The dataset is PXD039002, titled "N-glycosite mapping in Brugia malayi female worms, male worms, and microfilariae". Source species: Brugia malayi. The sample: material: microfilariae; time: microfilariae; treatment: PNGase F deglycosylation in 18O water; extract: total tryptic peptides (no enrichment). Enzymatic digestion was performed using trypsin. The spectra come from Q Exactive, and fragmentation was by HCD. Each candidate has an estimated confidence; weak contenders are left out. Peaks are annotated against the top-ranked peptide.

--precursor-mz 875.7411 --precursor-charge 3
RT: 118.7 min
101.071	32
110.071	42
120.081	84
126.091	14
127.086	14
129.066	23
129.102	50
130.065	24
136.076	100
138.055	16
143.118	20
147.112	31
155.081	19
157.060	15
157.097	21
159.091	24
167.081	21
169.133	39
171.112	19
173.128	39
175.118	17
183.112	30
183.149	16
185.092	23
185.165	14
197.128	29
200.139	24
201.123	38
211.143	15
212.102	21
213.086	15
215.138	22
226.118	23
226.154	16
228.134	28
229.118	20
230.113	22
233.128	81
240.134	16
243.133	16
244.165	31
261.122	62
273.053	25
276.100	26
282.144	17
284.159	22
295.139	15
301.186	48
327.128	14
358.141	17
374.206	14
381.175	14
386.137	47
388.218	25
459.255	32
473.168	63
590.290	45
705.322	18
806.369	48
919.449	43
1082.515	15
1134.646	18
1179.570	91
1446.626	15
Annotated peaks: 101.071 (imm. Q), 129.102 (y(1)-H2O), 136.076 (imm. Y), 147.112 (y(1)), 226.154 (y(2)-H2O), 244.165 (y(2)), 273.053 (b(2)), 284.159 (y(3)-NH3), 301.186 (y(3)), 358.141 (a(3)), 374.206 (LPY internal), 386.137 (b(3)), 388.218 (y(4)), 459.255 (y(5)), 473.168 (b(4)), 590.290 (y(11) 2+), 705.322 (y(7)), 806.369 (y(8)), 919.449 (y(9)), 1082.515 (y(10)), 1179.570 (y(11)), 1446.626 (b(13))
Sequence: C(+39.99)ELSSTTQTDINLPYLTMDASGPK (likely)